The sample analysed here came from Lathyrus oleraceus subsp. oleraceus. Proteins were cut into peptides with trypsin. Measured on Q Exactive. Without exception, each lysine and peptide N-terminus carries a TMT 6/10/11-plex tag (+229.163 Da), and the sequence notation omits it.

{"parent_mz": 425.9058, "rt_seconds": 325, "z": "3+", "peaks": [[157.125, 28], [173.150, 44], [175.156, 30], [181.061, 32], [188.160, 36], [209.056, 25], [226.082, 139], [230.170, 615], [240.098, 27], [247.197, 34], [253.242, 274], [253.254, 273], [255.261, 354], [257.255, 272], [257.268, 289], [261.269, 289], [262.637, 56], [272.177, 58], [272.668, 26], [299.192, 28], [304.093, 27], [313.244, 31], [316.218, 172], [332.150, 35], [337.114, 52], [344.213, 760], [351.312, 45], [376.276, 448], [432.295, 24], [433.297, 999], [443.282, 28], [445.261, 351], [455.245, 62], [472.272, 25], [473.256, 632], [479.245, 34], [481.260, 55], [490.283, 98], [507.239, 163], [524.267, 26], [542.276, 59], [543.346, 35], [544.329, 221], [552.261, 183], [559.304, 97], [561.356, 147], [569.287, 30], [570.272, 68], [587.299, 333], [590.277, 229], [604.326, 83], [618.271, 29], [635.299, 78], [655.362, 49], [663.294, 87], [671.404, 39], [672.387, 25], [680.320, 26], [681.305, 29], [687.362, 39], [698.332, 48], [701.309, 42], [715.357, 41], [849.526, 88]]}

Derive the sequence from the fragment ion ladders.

With m/z 425.9058 and charge 3+, the precursor has a neutral mass of 1274.696 Da.

With water plus a proton (19.018) as the starting point, the y ladder from the C-terminus reads:
y1 376.276: +357.258 = K(+229.16)
y2 433.297: +57.021 = G
y3 561.356: +128.059 = Q
Step from the final y ion to the whole peptide (MH+): 714.35 = a stretch that the mass alone does not identify

From the N-terminus, the b series, with one proton (1.007) as its origin:
b1 344.213: +343.206 = N with the terminal +229.16
b2 473.256: +129.043 = E
b3 587.299: +114.043 = N
b4 715.357: +128.058 = Q
Last b -> MH+ - H2O (whole peptide): 542.34 = a stretch that the mass alone does not identify

Peptide: NENQQGK | calculated mass: 1274.698 Da.

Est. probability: 0.99
Ion assignments:
y1 376.276
y2 433.297
y3 561.356
b1 344.213
b2 473.256
b3 587.299
b4 715.357
y3-H2O 543.346
y3-NH3 544.329
y3-NH3^2 272.668
y4-H2O 671.404
y4-NH3 672.387
b2-H2O 455.245
b3-H2O 569.287
b3-NH3 570.272
b4-NH3 698.332
a1 316.218
a2 445.261
a3 559.304
a4 687.362
intact tag 230.170